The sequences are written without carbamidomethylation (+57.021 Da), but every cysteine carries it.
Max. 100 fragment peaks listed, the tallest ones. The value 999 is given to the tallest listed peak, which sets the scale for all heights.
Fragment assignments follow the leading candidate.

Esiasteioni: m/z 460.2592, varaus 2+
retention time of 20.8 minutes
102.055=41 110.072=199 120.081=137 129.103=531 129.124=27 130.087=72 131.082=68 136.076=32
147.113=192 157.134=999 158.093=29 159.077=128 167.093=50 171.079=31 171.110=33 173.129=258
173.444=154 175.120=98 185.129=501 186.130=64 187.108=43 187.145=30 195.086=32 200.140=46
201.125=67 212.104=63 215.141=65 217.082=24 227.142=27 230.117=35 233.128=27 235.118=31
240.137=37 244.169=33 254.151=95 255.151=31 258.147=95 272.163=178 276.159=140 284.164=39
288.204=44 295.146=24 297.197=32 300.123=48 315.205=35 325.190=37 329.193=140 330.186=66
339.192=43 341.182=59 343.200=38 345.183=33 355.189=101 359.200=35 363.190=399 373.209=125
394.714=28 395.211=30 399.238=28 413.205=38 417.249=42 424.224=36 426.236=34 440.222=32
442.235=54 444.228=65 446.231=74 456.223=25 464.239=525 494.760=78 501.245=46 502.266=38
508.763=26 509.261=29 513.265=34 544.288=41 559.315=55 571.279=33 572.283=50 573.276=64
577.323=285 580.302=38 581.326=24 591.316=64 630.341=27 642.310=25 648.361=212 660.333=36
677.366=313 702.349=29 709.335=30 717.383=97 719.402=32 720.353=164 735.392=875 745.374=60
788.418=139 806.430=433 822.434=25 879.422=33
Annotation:
y1: 147.113
y2: 276.159
y3: 363.190
y4: 464.239
y5: 577.323
y6: 648.361
y7: 735.392
y8: 806.430
b2: 185.129
b3: 272.163
b4: 343.200
y1-18: 129.103
y1-17: 130.087
y2-18: 258.147
y3-18: 345.183
y4-18: 446.231
y5-18: 559.315
y7-18: 717.383
y8-18: 788.418
y8-18^2+: 394.714
b3-18: 254.151
b4-18: 325.190
a2: 157.134
a3: 244.169
a4: 315.205
internal AS-28: 131.082
internal AS: 159.077
internal LT-28: 187.145
internal ASA-18: 212.104
internal LT: 215.141
internal SE: 217.082
internal ASA: 230.117
internal SALT: 373.209
immonium E: 102.055
Plausible peptides: {"LASALTSEK": 0.99}
Share of listed intensity explained: 64%
Bonds covered: 8 of 8
Neutral mass: 918.504 Da
Stretches of unproven order: none

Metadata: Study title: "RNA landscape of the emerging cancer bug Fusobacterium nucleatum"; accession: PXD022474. Sampled organism(s): Fusobacterium nucleatum subsp. nucleatum ATCC 23726. Conditions of this sample: strain: ATCC 23726. Cleaved with trypsin. Instrument: Orbitrap Fusion (fragmentation by HCD).